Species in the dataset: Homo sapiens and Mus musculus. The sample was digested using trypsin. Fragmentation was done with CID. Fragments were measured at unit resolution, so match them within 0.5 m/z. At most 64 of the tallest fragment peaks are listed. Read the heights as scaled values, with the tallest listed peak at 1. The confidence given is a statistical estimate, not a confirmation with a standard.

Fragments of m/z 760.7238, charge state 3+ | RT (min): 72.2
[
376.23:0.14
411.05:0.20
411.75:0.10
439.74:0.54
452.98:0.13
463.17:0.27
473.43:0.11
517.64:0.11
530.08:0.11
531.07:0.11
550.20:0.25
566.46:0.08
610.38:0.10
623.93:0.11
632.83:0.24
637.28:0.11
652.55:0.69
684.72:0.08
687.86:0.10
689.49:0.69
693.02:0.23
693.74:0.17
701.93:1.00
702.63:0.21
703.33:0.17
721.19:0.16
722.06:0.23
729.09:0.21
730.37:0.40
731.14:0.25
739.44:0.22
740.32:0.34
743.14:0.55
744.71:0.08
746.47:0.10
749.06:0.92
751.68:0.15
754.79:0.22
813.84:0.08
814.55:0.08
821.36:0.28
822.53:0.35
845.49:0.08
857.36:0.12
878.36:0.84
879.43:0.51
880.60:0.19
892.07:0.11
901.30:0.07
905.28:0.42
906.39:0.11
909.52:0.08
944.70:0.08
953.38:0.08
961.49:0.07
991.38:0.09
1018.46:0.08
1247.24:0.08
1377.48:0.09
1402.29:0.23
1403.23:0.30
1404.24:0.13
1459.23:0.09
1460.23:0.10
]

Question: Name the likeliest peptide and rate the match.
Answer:
1) (+229.16)-PVNMSSTDANGVGPSSSSK(+229.16), probability 99%

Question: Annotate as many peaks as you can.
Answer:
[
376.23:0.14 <y1>
411.05:0.20 <?>
411.75:0.10 <?>
439.74:0.54 <y7++>
452.98:0.13 <?>
463.17:0.27 <y2>
473.43:0.11 <?>
517.64:0.11 <y9++>
530.08:0.11 <?>
531.07:0.11 <?>
550.20:0.25 <y3>
566.46:0.08 <?>
610.38:0.10 <y11++>
623.93:0.11 <b10++>
632.83:0.24 <?>
637.28:0.11 <y4>
652.55:0.69 <b11++>
684.72:0.08 <?>
687.86:0.10 <?>
689.49:0.69 <?>
693.02:0.23 <?>
693.74:0.17 <?>
701.93:1.00 <b12++>
702.63:0.21 <?>
703.33:0.17 <?>
721.19:0.16 <b13-H2O++>
722.06:0.23 <?>
729.09:0.21 <?>
730.37:0.40 <b13++>
731.14:0.25 <?>
739.44:0.22 <?>
740.32:0.34 <b5-H2O>
743.14:0.55 <?>
744.71:0.08 <?>
746.47:0.10 <?>
749.06:0.92 <?>
751.68:0.15 <?>
754.79:0.22 <prec-H2O+++>
813.84:0.08 <?>
814.55:0.08 <?>
821.36:0.28 <y6>
822.53:0.35 <b15++>
845.49:0.08 <b6>
857.36:0.12 <?>
878.36:0.84 <y7>
879.43:0.51 <y7 iso1>
880.60:0.19 <?>
892.07:0.11 <?>
901.30:0.07 <?>
905.28:0.42 <?>
906.39:0.11 <?>
909.52:0.08 <b17++>
944.70:0.08 <?>
953.38:0.08 <b18++>
961.49:0.07 <?>
991.38:0.09 <?>
1018.46:0.08 <?>
1247.24:0.08 <?>
1377.48:0.09 <?>
1402.29:0.23 <?>
1403.23:0.30 <?>
1404.24:0.13 <?>
1459.23:0.09 <?>
1460.23:0.10 <?>
]

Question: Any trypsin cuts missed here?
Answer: No, none.

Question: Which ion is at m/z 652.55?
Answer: The ion b11++ gives the peak at m/z 652.55; it corresponds to the first 11 residues (PVNMSSTDANG), charge 2+.

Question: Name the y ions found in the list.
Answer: y1, y2, y3, y4, y6, y7, y9 and y11.

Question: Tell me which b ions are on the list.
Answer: b6, b10, b11, b12, b13, b15, b17 and b18.